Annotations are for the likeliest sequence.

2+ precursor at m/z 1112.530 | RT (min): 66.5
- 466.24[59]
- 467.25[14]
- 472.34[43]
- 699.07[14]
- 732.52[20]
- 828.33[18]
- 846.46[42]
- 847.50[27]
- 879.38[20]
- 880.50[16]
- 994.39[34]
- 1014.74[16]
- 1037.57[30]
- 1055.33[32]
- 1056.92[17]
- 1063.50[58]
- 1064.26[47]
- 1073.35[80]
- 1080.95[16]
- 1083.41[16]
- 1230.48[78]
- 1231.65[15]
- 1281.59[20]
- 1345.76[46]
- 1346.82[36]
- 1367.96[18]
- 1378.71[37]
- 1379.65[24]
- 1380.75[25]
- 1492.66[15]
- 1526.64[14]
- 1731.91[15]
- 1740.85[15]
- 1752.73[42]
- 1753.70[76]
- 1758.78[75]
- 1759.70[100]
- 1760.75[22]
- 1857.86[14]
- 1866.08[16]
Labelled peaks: y4 at 466.24 | y4 iso1 at 467.25 | b2 at 472.34 | b4 at 732.52 | y14²⁺ or b5-H2O at 828.33 | b5 at 846.46 | b5 iso1 at 847.50 | y7 at 879.38 | y8 at 994.39 | b7 at 1014.74 | b9 at 1230.48 | b9 iso1 at 1231.65 | y11 at 1281.59 | b10 at 1345.76 | b10 iso1 at 1346.82 | y12 at 1378.71 | y12 iso1 at 1379.65 | y13 at 1492.66 | b13-H2O at 1740.85 | y15 at 1752.73 | b13 at 1758.78 | b13 iso1 at 1759.70
Peptide matches:
* (+229.16)-ELPYNPATDDY(+79.97)AVPPPR (almost certain, 99%)
Modified residues: a TMT 6/10/11-plex tag on the N-terminus and phosphorylation on Y11
Formula: C95[13C]4H148N22[15N]O33P
Monoisotopic mass: 2223.0452 Da
Explained intensity: 60%
Protein: Docking protein 1 (DOK1, Q99704)
Residues: 399-415
Taxon: Homo sapiens
Precursor neutral mass: 2223.045 Da

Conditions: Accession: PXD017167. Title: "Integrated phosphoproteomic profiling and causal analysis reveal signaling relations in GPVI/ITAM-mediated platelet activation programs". Taxon: Homo sapiens. Platelet lysis in deoxycholate, trypsin digestion, anti-pTyr immunoaffinity enrichment then TiO2 phosphopeptide enrichment, TMT 10-plex labeling, 2D reversed-phase LC-MS/MS (SPS-MS3) on Orbitrap Fusion. The sample: material: washed platelets; clinical group: healthy; extract: phosphotyrosine immunoaffinity enriched peptides. Peptides were generated by digestion with trypsin. The peptide ions were fragmented by CID; the mass spectrometer was Orbitrap Fusion ETD. Expect fragment mass errors of up to 0.5 m/z.